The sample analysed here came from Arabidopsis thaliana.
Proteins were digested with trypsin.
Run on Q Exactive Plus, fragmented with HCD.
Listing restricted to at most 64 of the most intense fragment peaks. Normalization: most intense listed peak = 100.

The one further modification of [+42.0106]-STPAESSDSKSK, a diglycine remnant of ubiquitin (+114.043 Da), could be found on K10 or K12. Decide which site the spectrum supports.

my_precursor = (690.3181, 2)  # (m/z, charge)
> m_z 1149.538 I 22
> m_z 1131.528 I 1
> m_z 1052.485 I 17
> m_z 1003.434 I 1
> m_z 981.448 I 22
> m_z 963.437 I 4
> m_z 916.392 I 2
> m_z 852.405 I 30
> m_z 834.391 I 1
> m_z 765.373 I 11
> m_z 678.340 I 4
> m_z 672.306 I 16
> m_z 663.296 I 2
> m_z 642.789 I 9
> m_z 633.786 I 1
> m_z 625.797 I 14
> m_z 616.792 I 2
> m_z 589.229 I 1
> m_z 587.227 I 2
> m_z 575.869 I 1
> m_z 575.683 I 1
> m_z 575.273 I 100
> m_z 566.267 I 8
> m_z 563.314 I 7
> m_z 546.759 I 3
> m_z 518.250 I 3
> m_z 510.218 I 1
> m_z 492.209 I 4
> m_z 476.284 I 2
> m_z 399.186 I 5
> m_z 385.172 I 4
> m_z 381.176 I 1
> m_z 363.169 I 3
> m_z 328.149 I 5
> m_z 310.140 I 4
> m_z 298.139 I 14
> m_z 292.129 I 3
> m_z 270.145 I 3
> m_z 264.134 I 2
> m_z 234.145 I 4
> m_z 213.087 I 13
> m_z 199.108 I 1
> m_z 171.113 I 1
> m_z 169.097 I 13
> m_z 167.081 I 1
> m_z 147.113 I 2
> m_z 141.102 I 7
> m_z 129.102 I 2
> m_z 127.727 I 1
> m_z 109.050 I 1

The peptide is [+42.0106]-STPAESSDSK[+114.0429]SK, with the modification on K10. Ion(s) y1 at 147.113 and y2 at 234.145: match for K10, no match for K12.

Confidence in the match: very strong
Annotation:
129.102  y1-18
141.102  internal PA-28
147.113  y1
169.097  internal PA
171.113  internal TP-28
199.108  internal TP
213.087  b2-18
234.145  y2
270.145  internal TPA
298.139  internal PAE
310.140  b3-18
328.149  b3
381.176  b4-18
385.172  internal PAES
399.186  b4
476.284  y3
510.218  b5-18
563.314  y4
566.267  y10-18^2
575.273  y10^2
587.227  internal PAESSD
616.792  y11-18^2
625.797  y11^2
678.340  y5
765.373  y6
834.391  y7-18
852.405  y7
963.437  y8-18
981.448  y8
1052.485  y9
1131.528  y10-18
1149.538  y10